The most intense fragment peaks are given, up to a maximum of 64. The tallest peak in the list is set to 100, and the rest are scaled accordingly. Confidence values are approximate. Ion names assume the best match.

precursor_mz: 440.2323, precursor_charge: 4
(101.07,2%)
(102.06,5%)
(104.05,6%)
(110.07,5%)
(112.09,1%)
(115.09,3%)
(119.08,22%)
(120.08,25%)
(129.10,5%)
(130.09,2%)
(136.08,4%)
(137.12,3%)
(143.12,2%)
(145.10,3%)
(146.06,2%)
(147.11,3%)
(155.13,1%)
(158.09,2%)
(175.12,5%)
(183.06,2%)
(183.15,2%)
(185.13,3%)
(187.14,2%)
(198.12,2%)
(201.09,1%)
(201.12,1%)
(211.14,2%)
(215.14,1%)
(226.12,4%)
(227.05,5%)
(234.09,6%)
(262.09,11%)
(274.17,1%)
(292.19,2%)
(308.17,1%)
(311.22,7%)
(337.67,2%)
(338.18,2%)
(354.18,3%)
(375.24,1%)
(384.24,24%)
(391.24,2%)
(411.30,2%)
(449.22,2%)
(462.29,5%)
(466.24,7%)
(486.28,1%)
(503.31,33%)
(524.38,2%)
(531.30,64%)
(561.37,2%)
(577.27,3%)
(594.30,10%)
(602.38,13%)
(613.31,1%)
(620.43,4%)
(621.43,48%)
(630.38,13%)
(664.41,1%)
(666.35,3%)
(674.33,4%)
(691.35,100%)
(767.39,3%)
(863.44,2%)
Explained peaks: 155.13 is y1, 292.19 is y2, 462.29 is y4, 561.37 is y5, 137.12 is y1-H2O, 274.17 is y2-H2O, 102.06 is immonium E, 104.05 is immonium M, 110.07 is immonium H
Suggested sequence: MSEEK[Label:13C(6)15N(2)]LAEAEAVGLHK[Label:13C(6)15N(2)] - speculative

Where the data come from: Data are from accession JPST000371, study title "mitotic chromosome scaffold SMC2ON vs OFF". Material from Gallus gallus was analysed. Sample details: material: mitotic chromosome scaffold; silac mix: SMC2 on versus SMC2 off. Enzyme used for proteolysis: trypsin. Spectra were acquired on LTQ Orbitrap Velos.